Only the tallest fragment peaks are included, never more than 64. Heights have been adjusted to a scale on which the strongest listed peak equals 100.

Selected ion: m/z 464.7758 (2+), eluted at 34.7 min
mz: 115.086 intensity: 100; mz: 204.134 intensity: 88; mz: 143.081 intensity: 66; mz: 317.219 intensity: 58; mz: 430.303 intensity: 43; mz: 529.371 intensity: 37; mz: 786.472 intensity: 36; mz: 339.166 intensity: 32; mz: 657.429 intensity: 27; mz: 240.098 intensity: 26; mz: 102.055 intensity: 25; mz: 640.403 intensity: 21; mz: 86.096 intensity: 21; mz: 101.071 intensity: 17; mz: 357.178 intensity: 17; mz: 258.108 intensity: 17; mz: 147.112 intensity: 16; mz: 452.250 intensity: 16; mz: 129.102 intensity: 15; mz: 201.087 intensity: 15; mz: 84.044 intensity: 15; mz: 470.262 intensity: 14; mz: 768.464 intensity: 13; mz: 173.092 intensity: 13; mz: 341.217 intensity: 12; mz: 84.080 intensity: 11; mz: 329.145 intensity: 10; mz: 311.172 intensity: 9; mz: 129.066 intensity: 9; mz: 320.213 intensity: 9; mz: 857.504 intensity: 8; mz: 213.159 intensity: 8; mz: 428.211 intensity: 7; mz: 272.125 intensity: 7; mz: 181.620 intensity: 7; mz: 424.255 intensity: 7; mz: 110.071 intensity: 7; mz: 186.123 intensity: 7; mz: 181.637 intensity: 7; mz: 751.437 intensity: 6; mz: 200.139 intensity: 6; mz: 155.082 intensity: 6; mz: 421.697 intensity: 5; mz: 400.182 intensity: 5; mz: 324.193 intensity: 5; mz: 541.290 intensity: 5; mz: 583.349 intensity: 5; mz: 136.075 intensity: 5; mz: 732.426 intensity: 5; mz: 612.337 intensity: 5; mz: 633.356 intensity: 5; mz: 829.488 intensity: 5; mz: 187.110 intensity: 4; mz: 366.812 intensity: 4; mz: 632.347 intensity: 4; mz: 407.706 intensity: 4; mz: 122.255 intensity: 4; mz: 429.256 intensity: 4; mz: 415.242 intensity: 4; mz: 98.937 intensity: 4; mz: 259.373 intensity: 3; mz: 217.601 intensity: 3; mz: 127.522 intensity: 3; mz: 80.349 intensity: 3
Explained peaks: y1 = 147.112, y2 = 204.134, y3 = 317.219, y4 = 430.303, y5 = 529.371, y6 = 657.429, y7 = 786.472, y8 = 857.504, y8++ = 429.256, b2 = 143.081, b3 = 272.125, b4 = 400.182, b6 = 612.337, y1-H2O = 129.102, y2-H2O = 186.123, y2-NH3 = 187.110, y6-NH3 = 640.403, y7-H2O = 768.464, a2 = 115.086, int AE-CO = 173.092, int AE = 201.087, int VL = 213.159, int EQ-H2O = 240.098, int EQ = 258.108, int AEQ = 329.145, int EQV-H2O = 339.166, int QVL = 341.217, int EQV = 357.178, int AEQV = 428.211, int EQVL = 470.262, E-H2O immonium = 84.044, K-NH3 immonium = 84.080, L/I immonium = 86.096, Q immonium = 101.071, E immonium = 102.055
First choice: AAEQVLIGK (0.99)
Mods: none | Monoisotopic mass: 927.5389 Da | Error: -2.0 ppm | Intensity explained: 83% | Bonds covered: 8 of 8 | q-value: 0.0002 | Order not shown by the fragments: none

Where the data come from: The biological source of the sample is Arabidopsis thaliana. Sample details: genotype: DCS3 overexpression (HA tag); treatment: immunoprecipitation bait DCS3 (HA tag). Proteins were proteolysed with trypsin. Instrument = Orbitrap Fusion; fragmentation = HCD.